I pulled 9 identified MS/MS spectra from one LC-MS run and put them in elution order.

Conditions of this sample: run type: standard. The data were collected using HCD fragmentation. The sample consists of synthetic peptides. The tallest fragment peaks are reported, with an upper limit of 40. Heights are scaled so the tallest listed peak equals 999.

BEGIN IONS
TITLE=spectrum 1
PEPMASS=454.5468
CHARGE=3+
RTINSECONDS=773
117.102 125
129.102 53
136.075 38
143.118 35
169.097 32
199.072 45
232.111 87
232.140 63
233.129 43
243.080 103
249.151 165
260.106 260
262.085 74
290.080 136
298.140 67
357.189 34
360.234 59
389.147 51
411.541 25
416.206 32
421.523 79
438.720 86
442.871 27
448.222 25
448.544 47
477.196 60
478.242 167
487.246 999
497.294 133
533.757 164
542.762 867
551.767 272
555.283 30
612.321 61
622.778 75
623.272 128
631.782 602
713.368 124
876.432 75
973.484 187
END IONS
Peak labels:
232.140,y2 +GR
360.234,y3 +K
497.294,y4 +H
249.151,y4^2
612.321,y5 +D
713.368,y6 +T
357.189,y6^2
876.432,y7 +Y
438.720,y7^2
973.484,y8 +P
487.246,y8^2
551.767,y9^2 +E
631.782,y10^2 +C(cam)
421.523,y10^3
260.106,b2 +VC(cam)
389.147,b3 +E
478.242,y8-H2O^2
542.762,y9-H2O^2
622.778,y10-H2O^2
623.272,y10-NH3^2
232.111,a2
448.544,prec-H2O^3
262.085,internal-C(cam)E-CO
290.080,internal-C(cam)E
477.196,internal-PYTD
136.075,imm. Y
Candidate: VC(cam)EPYTDHKGR (99%)

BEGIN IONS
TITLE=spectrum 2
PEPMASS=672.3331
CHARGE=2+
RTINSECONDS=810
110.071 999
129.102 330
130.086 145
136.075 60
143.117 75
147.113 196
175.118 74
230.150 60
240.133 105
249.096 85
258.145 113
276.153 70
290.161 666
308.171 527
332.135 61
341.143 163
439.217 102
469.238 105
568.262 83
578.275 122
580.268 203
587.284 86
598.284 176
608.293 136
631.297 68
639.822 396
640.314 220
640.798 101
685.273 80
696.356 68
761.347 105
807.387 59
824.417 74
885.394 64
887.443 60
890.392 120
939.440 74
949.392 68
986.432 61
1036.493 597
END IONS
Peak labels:
147.113,y1 +K
276.153,y2 +E
439.217,y3 +Y
568.262,y4 +E
696.356,y5 +K
824.417,y6 +Q
939.440,y7 +D
1036.493,y8 +P
587.284,y9^2 +H
308.171,b3 +GLH
129.102,y1-H2O
130.086,y1-NH3
258.145,y2-H2O
807.387,y6-NH3
578.275,y9-H2O^2
290.161,b3-H2O
887.443,b8-H2O
143.117,a2
341.143,internal-PDQ
469.238,internal-PDQK
598.284,internal-PDQKE
761.347,internal-PDQKEY
110.071,imm. H
136.075,imm. Y
Candidate: GLHPDQKEYEK (99%)

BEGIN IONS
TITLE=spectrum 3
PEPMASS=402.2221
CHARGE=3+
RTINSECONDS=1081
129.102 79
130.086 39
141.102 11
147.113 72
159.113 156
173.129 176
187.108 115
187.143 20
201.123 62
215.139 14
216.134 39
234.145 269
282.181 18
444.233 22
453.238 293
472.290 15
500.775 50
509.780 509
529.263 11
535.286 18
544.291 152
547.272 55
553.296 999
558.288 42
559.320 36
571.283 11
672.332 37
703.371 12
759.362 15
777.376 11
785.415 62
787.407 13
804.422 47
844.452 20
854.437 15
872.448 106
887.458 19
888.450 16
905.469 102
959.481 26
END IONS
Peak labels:
147.113,y1 +K
234.145,y2 +S
547.272,y5 +PSE
703.371,y6 +R
804.422,y7 +T
905.469,y8 +T
453.238,y8^2
509.780,y9^2 +L
553.296,y10^2 +S
187.108,b2 +VS
129.102,y1-H2O
130.086,y1-NH3
216.134,y2-H2O
529.263,y5-H2O
887.458,y8-H2O
888.450,y8-NH3
444.233,y8-H2O^2
500.775,y9-H2O^2
544.291,y10-H2O^2
282.181,b3-H2O
159.113,a2
173.129,internal-SL-CO
187.143,internal-LT-CO
201.123,internal-SL
215.139,internal-LT
472.290,internal-LTTR
Candidate: VSLTTRPSESK (99%)

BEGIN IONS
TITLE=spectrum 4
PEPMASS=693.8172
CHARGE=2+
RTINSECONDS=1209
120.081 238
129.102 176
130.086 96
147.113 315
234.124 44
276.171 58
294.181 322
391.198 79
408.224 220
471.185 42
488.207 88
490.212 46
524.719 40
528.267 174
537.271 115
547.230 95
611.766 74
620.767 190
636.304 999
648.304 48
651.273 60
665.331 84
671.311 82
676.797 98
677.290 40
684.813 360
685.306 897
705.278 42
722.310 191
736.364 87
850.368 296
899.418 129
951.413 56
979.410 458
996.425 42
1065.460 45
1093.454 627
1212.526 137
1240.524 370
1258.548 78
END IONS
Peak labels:
147.113,y1 +K
294.181,y2 +F
408.224,y3 +N
537.271,y4 +E
665.331,y5 +Q
736.364,y6 +A
899.418,y7 +Y
528.267,y8^2 +R
636.304,y10^2 +SE
488.207,b4
651.273,b5 +Y
722.310,b6 +A
850.368,b7 +Q
979.410,b8 +E
490.212,b8^2
1093.454,b9 +N
547.230,b9^2
1240.524,b10 +F
620.767,b10^2
129.102,y1-H2O
130.086,y1-NH3
276.171,y2-H2O
391.198,y3-NH3
648.304,y5-NH3
471.185,b4-NH3
705.278,b6-NH3
611.766,b10-H2O^2
951.413,a8
1065.460,a9
1212.526,a10
684.813,prec-H2O^2
685.306,prec-NH3^2
120.081,imm. F
Candidate: DSERYAQENFK (99%)

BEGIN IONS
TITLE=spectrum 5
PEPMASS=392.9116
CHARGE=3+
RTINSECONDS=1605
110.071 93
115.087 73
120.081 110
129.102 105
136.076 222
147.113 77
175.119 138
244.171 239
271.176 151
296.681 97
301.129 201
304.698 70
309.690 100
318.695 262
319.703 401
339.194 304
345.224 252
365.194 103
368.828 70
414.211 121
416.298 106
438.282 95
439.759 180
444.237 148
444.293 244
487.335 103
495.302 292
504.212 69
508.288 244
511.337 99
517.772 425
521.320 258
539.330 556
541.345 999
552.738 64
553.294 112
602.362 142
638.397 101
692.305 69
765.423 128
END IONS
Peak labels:
175.119,y1 +R
345.224,y3 +VA
444.293,y4 +V
541.345,y5 +P
271.176,y5^2
638.397,y6 +P
319.703,y6^2
438.282,b4
539.330,b5 +T
318.695,b6^2 +P
521.320,b5-H2O
309.690,b6-H2O^2
511.337,a5
Candidate: PRLATPPVVAR (99%)

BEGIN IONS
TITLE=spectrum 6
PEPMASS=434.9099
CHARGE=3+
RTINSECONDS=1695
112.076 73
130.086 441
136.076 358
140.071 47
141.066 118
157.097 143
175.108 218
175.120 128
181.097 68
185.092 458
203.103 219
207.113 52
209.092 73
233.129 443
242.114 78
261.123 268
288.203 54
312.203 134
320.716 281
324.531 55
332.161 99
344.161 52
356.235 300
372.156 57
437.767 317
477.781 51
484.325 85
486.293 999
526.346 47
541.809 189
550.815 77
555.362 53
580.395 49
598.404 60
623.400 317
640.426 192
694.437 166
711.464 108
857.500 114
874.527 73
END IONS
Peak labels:
175.120,y1 +R
288.203,y2 +L
640.426,y5 +PVR
320.716,y5^2
711.464,y6 +A
356.235,y6^2
874.527,y7 +Y
437.767,y7^2
486.293,y8^2 +P
324.531,y8^3
550.815,y9^2 +E
203.103,b2 +TT
526.346,y4-NH3
623.400,y5-NH3
312.203,y5-NH3^2
694.437,y6-NH3
857.500,y7-NH3
477.781,y8-NH3^2
541.809,y9-H2O^2
185.092,b2-H2O
175.108,a2
233.129,internal-PY-CO
261.123,internal-PY
332.161,internal-PYA
136.076,imm. Y
Candidate: TTEPYAPVRLR (99%)

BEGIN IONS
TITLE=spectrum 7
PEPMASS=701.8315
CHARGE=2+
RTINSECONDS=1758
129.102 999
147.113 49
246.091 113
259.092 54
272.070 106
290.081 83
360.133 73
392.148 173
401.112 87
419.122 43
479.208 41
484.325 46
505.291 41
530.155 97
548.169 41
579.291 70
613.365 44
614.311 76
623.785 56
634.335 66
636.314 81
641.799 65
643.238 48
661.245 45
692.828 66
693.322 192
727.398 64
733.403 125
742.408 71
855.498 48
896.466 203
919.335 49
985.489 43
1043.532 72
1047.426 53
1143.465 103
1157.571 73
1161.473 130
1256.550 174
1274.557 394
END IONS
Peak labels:
147.113,y1 +K
505.291,y4 +RMA
634.335,y5 +E
733.403,y6 +V
896.466,y7 +Y
1043.532,y8 +F
1157.571,y9 +N
579.291,y9^2
636.314,y10^2 +N
246.091,b2 +MN
360.133,b3 +N
1256.550,b10
129.102,y1-H2O
692.828,prec-H2O^2
693.322,prec-NH3^2
Candidate: MNNFYVERMAK (99%)

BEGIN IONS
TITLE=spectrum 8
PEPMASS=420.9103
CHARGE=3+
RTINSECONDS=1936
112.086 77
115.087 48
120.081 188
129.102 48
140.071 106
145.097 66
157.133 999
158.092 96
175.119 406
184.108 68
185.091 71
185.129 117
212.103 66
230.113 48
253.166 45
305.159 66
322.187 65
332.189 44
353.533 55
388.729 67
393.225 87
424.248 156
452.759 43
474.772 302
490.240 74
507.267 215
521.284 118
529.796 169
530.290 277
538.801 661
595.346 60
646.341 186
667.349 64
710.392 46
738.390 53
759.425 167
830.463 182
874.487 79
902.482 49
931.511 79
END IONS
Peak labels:
175.119,y1 +R
322.187,y2 +F
393.225,y3 +A
507.267,y4 +N
332.189,y5^2 +R
388.729,y6^2 +L
424.248,y7^2 +A
474.772,y8^2 +T
538.801,y9^2 +Q
595.346,y10^2 +I
185.129,b2 +AI
158.092,y1-NH3
305.159,y2-NH3
490.240,y4-NH3
646.341,y5-NH3
759.425,y6-NH3
830.463,y7-NH3
931.511,y8-NH3
529.796,y9-H2O^2
530.290,y9-NH3^2
157.133,a2
212.103,internal-QT-H2O
230.113,internal-QT
112.086,imm. R-NH3
120.081,imm. F
Candidate: AIQTALRNAFR (99%)

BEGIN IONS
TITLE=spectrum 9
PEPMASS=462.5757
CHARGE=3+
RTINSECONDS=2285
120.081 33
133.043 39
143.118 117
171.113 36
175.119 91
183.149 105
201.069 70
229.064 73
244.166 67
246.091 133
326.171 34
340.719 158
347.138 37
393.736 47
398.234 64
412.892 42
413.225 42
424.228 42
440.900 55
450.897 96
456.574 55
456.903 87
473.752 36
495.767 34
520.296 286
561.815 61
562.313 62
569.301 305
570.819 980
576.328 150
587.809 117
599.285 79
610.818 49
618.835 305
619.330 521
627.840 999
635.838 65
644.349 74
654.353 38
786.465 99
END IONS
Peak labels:
175.119,y1 +R
340.719,y5^2
398.234,y6^2 +D
520.296,y8^2 +LM
570.819,y9^2 +T
627.840,y10^2 +N
246.091,b2 +MN
347.138,b3 +T
561.815,y9-H2O^2
618.835,y10-H2O^2
619.330,y10-NH3^2
229.064,b2-NH3
456.574,prec-H2O^3
456.903,prec-NH3^3
562.313,y9-H2O^2 isotope
Candidate: MNTLMDVLRHR (99%)
Another precursor seems to contribute: PLDLC(cam)PIC(cam)LRK, 3+, precursor 462.25. Ions: b3 326.171, y4 576.328, b5 599.285, y6 786.465